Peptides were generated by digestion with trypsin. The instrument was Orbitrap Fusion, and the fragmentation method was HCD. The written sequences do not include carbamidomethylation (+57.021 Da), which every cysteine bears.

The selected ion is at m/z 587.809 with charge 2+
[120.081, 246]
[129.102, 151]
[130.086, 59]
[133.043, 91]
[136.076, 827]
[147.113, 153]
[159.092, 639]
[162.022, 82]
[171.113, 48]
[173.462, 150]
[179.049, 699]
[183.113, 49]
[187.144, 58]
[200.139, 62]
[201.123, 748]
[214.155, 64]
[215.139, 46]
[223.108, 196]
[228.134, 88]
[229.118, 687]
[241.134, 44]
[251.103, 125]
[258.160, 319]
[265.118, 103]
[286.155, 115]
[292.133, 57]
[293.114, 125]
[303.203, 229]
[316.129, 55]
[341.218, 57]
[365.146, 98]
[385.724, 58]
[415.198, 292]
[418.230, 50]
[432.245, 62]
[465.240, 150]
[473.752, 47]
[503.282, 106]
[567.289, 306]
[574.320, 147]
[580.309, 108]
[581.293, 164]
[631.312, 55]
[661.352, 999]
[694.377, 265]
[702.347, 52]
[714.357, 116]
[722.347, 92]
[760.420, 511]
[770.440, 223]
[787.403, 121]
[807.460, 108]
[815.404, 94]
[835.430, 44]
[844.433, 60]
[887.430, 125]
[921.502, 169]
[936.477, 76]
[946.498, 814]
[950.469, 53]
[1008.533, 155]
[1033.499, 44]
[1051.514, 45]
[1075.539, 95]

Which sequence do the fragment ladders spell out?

The precursor has m/z 587.809 and charge 2+, which gives a neutral mass of 1173.603 Da.

y ladder, starting at 19.018 for water plus a proton, read from the C-terminus:
y1 147.113: +128.095 = K
y 303.203: +156.090 = a gap that may be R, or G + V (this step gives no order)
y 432.245: +129.042 = E
y 503.282: +71.037 = A
y 574.320: +71.038 = A
y 661.352: +87.032 = S
y 760.420: +99.068 = V
y 946.498: +186.078 = W
y 1075.539: +129.041 = E
From the end of the y ladder to the whole peptide (MH+): 99.07 = V

b ions: N-terminus first, starting mass one proton (1.007):
b2 229.118: +228.111 = a gap that may be D + L/I, or E + V, or M + P (this step gives no order)
b3 415.198: +186.080 = W

Sequence with mass gaps: VEWVSAAE<156.090>K.

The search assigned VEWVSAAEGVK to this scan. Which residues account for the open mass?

GV accounts for the 156.090 gap (calc. 156.090).
Its calculated mass is 1173.603 Da, and the precursor gives 1173.603.

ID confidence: secure
Identified fragments: {"147.113": "y1", "303.203": "y3", "432.245": "y4", "503.282": "y5", "574.320": "y6", "661.352": "y7", "760.420": "y8", "946.498": "y9", "473.752": "y9^2", "1075.539": "y10", "229.118": "b2", "415.198": "b3", "129.102": "y1-H2O", "130.086": "y1-NH3", "465.240": "y9-NH3^2", "201.123": "a2", "258.160": "internal WV-CO", "286.155": "internal WV", "316.129": "internal EW", "159.092": "immonium W"}